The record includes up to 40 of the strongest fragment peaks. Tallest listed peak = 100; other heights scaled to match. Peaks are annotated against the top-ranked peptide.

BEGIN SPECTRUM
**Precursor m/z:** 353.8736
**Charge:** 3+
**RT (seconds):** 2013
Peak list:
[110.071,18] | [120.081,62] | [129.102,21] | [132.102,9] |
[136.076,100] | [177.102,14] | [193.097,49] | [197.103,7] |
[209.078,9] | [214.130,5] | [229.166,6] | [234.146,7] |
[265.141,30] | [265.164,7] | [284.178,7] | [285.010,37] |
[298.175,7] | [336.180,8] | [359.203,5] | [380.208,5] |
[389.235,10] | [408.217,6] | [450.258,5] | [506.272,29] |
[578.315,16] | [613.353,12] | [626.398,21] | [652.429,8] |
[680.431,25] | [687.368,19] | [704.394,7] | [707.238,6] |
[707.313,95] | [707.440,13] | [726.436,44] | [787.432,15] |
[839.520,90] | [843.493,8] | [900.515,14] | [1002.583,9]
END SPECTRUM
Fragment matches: {"132.102": "y1", "626.398": "y5", "839.520": "y7", "1002.583": "y8", "687.368": "b6", "408.217": "b7++", "193.097": "a2", "136.076": "imm Y"}
Match: GYGRPRQII
Conf.: very strong, 99%
Mods: none | Formula: C47H78N16O12 | Precursor error: +0.4 ppm | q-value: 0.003 | From protein: Transgelin (TAGLN, Q01995) | Order not shown by the fragments: G3-R4, P5-R6

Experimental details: The sample comes from Homo sapiens. Conditions of this sample: material: lung tumor tissue; clinical group: non-small cell lung carcinoma; extract: MHC class I immunoprecipitation (W6/32), eluted peptides. Take into account that no protease digestion was applied to these peptides. Source instrument: orbitrap.